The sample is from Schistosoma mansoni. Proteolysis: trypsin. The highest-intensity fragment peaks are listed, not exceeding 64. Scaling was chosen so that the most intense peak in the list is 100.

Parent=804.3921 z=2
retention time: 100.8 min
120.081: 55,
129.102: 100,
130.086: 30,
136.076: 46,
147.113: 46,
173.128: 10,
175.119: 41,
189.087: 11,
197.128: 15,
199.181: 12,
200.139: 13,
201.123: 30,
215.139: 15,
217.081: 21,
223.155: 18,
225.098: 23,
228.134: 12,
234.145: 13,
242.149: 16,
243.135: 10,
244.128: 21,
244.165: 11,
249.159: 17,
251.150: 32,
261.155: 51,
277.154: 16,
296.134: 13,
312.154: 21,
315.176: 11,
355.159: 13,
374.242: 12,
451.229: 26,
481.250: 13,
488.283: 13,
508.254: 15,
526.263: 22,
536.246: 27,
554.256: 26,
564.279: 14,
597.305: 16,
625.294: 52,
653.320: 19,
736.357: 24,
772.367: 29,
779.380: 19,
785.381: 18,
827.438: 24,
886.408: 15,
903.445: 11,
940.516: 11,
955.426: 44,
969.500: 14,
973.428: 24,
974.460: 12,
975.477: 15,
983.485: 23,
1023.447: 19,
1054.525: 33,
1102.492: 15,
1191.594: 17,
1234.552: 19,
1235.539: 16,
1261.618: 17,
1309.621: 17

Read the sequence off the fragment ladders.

The precursor ion at m/z 804.3921 carries charge 2+, so its neutral mass is 1606.770 Da.

y ions read from the C-terminal end; the starting point is water plus a proton (19.018):
y1 147.113: +128.095 = K
y2 261.155: +114.042 = N
y3 374.242: +113.087 = L/I
y4 488.283: +114.041 = N
y ion 983.485: +495.202 = residues not identified by this step
y ion 1054.525: +71.040 = A
y ion 1191.594: +137.069 = H
Difference between MH+ and the last y ion: 416.18 = residues not identified by this step

b ladder as read from the N-terminus, with a proton (1.007) as the base:
b2 217.081: +216.074 = a gap, perhaps D + T, or E + S
b ion 554.256: +337.175 = residues not identified by this step
b ion 625.294: +71.038 = A
b ion 772.367: +147.073 = F
b ion 886.408: +114.041 = N
b ion 973.428: +87.020 = S
b ion 1234.552: +261.124 = a gap, perhaps F + N
Whole peptide (MH+, less water) minus the last b ion: 355.21 = residues not identified by this step

b 217.081 plus y 1191.594 differs from the neutral mass plus two protons by 200.11 = a gap, perhaps L/I + S, or T + V
b 973.428 plus y 488.283 differs from the neutral mass plus two protons by 147.07 = F

These singly charged ions give only part of the sequence: <216.074><200.11>HAFNSFNLNK. I and L are not distinguished.

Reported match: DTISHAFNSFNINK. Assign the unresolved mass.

DT accounts for the 216.074 gap (calc. 216.075).
IS accounts for the 200.11 gap (calc. 200.116).
Peptide mass: 1606.774 Da (calculated).

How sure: confident
Fragment annotation: [(120.081, "immonium F"), (129.102, "y1-H2O"), (130.086, "y1-NH3"), (147.113, "y1"), (173.128, "int IS-CO"), (189.087, "a2"), (197.128, "int TI-H2O"), (200.139, "int NI-CO"), (201.123, "int IS"), (215.139, "int TI"), (217.081, "b2"), (225.098, "int SH"), (228.134, "int NI"), (244.128, "y2-NH3"), (261.155, "y2"), (296.134, "int SHA"), (312.154, "b3-H2O"), (374.242, "y3"), (488.283, "y4"), (526.263, "a5"), (536.246, "b5-H2O"), (554.256, "b5"), (625.294, "b6"), (772.367, "b7"), (886.408, "b8"), (955.426, "b9-H2O"), (973.428, "b9"), (983.485, "y8"), (1054.525, "y9"), (1102.492, "b10-H2O"), (1191.594, "y10"), (1234.552, "b11"), (1261.618, "y11-NH3")]